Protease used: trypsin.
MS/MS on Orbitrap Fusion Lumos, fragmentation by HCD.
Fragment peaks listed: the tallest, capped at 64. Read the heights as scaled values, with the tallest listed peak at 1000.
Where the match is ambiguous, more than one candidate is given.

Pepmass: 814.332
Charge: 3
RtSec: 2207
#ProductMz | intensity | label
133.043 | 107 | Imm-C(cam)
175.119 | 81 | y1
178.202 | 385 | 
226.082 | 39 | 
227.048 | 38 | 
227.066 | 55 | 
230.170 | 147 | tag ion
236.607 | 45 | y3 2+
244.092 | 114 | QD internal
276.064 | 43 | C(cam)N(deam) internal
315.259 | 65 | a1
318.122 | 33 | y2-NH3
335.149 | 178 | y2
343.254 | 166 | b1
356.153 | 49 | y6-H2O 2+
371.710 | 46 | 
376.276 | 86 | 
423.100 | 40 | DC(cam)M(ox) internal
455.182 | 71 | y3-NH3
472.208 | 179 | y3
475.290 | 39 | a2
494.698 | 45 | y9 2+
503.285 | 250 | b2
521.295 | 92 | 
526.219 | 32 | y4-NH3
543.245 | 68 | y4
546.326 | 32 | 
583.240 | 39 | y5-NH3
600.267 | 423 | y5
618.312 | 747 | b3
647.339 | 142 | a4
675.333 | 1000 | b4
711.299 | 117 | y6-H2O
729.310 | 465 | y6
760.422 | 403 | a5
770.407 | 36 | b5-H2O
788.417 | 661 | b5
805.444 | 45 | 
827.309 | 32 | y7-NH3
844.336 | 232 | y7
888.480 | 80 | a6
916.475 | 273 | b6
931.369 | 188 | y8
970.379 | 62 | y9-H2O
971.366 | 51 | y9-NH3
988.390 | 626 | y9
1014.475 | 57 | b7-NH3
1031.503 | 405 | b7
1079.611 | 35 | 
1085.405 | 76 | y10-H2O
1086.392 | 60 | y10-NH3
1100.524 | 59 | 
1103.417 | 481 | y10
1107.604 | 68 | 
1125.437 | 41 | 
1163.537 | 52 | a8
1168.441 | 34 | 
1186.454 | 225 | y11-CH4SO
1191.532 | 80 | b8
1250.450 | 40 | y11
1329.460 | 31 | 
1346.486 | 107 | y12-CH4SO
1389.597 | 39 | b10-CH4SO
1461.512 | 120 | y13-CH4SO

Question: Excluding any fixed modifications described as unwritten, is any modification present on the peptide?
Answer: Yes, a TMT 6/10/11-plex tag on the N-terminus, carbamidomethylation on C2, deamidation on N3, carbamidomethylation on C8, oxidation on M9 and carbamidomethylation on C18.

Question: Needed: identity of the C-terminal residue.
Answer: The residue is arginine (R).

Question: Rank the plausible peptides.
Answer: {"(tmt)-LC(cam)N(deam)GIQDC(cam)M(ox)DGSDEGAHC(cam)R": "99%"}

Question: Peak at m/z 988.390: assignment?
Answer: The identity of the m/z 988.390 peak is y9: the last 9 residues (GSDEGAHCR), charge 1+.

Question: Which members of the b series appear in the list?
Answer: b1, b2, b3, b4, b5, b6, b7 and b8.